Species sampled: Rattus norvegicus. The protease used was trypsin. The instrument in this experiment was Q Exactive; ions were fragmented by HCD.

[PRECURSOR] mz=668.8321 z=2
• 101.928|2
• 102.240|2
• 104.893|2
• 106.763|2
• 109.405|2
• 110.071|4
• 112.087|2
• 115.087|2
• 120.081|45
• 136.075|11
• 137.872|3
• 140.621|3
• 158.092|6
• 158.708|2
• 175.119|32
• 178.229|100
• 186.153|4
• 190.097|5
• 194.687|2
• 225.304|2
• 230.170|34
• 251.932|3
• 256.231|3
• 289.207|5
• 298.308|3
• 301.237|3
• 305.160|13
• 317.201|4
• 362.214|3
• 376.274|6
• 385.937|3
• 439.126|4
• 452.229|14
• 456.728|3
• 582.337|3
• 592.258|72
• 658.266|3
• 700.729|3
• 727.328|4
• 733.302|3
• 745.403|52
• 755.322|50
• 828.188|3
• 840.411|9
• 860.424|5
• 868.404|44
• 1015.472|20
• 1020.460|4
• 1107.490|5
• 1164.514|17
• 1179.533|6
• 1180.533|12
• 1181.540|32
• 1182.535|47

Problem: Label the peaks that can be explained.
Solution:
y1 +R 175.119
y4 +LFF 582.337
y5 +Y 745.403
y6 +D 860.424
y7 +C(+57.02) 1020.460
b1 +(+229.16)-S 317.201
b3 +C(+57.02)D 592.258
b4 +Y 755.322
b5 +L 868.404
b6 +F 1015.472
y1-NH3 158.092
y2-NH3 305.160
y3-NH3 452.229
a1 289.207
a4 727.328
a5 840.411
int. C(+57.02)DY 439.126
immonium R-NH3 112.087
immonium F 120.081
immonium Y 136.075
tag ion 230.170

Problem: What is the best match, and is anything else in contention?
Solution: (+229.16)-SC(+57.02)DYLFFR, 99%

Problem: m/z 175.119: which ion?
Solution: m/z 175.119 is due to y1, that is, the last residue (R), charge 1+.

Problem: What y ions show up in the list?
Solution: y1, y4, y5, y6 and y7.